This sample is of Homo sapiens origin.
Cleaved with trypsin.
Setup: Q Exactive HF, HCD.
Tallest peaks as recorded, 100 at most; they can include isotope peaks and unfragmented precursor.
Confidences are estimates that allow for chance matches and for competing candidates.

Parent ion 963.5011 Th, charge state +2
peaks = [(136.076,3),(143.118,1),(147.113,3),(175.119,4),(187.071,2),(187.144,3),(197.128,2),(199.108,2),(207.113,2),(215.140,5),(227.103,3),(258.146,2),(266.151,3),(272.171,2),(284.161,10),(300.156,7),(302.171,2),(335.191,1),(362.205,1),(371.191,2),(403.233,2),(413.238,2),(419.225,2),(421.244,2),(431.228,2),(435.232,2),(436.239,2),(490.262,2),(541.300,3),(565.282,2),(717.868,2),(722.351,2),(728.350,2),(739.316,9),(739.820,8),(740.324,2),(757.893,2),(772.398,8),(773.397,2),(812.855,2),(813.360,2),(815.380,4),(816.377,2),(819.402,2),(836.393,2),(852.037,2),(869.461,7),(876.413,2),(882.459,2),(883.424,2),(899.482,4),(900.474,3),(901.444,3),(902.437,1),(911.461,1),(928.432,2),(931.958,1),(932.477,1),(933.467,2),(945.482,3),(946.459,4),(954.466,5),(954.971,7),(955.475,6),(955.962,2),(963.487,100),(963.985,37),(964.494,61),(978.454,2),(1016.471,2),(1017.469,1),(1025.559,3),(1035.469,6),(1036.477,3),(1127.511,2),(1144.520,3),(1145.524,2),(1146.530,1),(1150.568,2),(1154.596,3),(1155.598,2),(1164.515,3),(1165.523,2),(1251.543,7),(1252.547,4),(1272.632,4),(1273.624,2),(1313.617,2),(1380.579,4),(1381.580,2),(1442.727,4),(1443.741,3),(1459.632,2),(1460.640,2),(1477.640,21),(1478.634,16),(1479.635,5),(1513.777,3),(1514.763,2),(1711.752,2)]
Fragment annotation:
147.113	y1
362.205	y3
419.225	y4
490.262	y5
772.398	y8
901.444	y9
1016.471	y10
1144.520	y11
1272.632	y12
1442.727	y14
1513.777	y15
187.071	b2
300.156	b3
413.238	b4
541.300	b6
1025.559	b10
1154.596	b11
258.146	y2-NH3
883.424	y9-H2O
1127.511	y11-NH3
773.397	y8 M+1
1017.469	y10 M+1
1145.524	y11 M+1
1146.530	y11 M+2
1155.598	b11 M+1
1443.741	y14 M+1
Interpretation: DALLAGLKQDEPGQAGSQK
Probability correct: 99%
Mods: none; Mass error: +1.2 ppm; Intensity explained: 14%; Protein match: AT-rich interactive domain-containing protein 2 (ARID2, Q68CP9); Taxon: Homo sapiens; Observed mass: 1924.988 Da